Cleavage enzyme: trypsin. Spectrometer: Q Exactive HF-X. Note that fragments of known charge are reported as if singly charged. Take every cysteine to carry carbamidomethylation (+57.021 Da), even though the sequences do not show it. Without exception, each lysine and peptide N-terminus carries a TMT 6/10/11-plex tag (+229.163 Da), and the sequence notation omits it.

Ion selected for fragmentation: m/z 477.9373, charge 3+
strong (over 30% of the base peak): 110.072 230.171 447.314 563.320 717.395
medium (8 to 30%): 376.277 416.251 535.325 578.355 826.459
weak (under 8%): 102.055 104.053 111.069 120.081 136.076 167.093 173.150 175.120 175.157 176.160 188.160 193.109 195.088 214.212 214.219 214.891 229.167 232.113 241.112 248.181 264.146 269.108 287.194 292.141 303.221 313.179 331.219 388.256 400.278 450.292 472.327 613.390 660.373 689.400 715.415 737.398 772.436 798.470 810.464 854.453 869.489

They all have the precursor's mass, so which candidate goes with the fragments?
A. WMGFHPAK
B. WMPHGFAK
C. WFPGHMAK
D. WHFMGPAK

WFPGHMAK, option C. Counting the matched b and y ions gives 3 for A, 3 for B, 11 for C and 3 for D.

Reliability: secure, 99%
Assignments: {"104.053": "imm. M", "110.072": "imm. H", "120.081": "imm. F", "167.093": "internal-GH-28", "195.088": "internal-GH", "230.171": "whole tag", "241.112": "internal-HM-28", "269.108": "internal-HM", "292.141": "internal-PGH", "376.277": "y1", "388.256": "a1", "416.251": "b1", "447.314": "y2", "535.325": "a2", "563.320": "b2", "578.355": "y3", "660.373": "b3", "689.400": "a4", "715.415": "y4", "717.395": "b4", "772.436": "y5", "826.459": "a5", "854.453": "b5", "869.489": "y6"}